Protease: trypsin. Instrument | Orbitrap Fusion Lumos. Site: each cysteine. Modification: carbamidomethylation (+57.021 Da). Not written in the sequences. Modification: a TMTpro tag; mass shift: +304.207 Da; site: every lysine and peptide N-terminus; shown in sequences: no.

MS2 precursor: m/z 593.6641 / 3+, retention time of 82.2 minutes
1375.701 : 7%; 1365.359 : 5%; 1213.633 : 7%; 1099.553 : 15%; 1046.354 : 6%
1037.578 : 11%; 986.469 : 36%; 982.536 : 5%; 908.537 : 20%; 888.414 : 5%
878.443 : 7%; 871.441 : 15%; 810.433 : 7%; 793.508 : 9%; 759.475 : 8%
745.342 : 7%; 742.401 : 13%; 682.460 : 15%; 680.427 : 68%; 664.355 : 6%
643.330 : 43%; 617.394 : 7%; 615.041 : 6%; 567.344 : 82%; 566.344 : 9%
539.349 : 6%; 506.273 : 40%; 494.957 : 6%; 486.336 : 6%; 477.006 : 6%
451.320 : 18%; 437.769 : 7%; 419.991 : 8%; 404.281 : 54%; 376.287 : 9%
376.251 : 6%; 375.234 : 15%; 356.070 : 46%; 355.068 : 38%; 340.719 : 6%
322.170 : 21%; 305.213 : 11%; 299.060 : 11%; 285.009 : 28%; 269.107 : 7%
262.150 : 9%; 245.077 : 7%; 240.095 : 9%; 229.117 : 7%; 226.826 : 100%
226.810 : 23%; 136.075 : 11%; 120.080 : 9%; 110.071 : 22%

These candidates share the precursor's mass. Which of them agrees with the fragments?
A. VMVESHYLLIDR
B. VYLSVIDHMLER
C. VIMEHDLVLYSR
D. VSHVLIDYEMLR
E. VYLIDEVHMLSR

Chosen: E (VYLIDEVHMLSR).

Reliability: 99%
Assignments:
110.07 → H immonium
136.08 → Y immonium
229.12 → int(ID)
245.08 → int(DE)
262.15 → y(2)
269.11 → int(HM)
305.21 → tag ion
322.17 → y(5)²⁺
375.23 → y(3)
376.29 → a(1)
404.28 → b(1)
506.27 → y(4)
539.35 → a(2)
567.34 → b(2)
643.33 → y(5)
680.43 → b(3)
742.40 → y(6)
793.51 → b(4)
871.44 → y(7)
908.54 → b(5)
986.47 → y(8)
1037.58 → b(6)
1099.55 → y(9)
1375.70 → y(11)